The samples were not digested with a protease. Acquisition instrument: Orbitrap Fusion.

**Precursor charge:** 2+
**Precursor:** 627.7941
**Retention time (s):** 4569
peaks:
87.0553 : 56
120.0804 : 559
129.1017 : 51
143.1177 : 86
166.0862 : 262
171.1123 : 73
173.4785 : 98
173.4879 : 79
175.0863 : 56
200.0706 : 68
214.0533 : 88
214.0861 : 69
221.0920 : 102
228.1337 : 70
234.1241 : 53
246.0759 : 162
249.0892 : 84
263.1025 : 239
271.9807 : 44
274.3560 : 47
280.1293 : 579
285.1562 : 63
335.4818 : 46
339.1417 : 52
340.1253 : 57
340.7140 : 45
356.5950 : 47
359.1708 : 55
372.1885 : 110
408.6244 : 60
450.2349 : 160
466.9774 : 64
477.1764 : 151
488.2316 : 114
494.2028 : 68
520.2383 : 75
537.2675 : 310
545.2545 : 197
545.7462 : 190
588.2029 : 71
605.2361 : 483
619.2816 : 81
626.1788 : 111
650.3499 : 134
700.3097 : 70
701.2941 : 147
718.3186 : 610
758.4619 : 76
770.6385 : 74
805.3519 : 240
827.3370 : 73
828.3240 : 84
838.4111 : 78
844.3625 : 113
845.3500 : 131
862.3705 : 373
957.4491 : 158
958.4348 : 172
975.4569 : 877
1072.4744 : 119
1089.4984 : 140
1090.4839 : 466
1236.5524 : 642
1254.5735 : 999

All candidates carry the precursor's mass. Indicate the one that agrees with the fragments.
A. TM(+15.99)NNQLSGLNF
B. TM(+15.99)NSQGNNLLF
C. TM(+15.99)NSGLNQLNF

Option A.

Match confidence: 99%
Fragment ions:
* 166.0862 = y1 +F
* 280.1293 = y2 +N
* 450.2349 = y4 +GL
* 537.2675 = y5 +S
* 650.3499 = y6 +L
* 249.0892 = b2 +TM(+15.99)
* 477.1764 = b4 +NN
* 605.2361 = b5 +Q
* 718.3186 = b6 +L
* 805.3519 = b7 +S
* 862.3705 = b8 +G
* 975.4569 = b9 +L
* 1089.4984 = b10 +N
* 263.1025 = y2-NH3
* 520.2383 = y5-NH3
* 588.2029 = b5-NH3
* 700.3097 = b6-H2O
* 701.2941 = b6-NH3
* 844.3625 = b8-H2O
* 845.3500 = b8-NH3
* 957.4491 = b9-H2O
* 958.4348 = b9-NH3
* 1072.4744 = b10-NH3
* 619.2816 = prec-NH3^2
* 1254.5735 = prec
* 143.1177 = int GL-CO
* 171.1123 = int GL
* 228.1337 = int LN
* 285.1562 = int GLN
* 372.1885 = int SGLN
* 87.0553 = N immonium
* 120.0804 = F immonium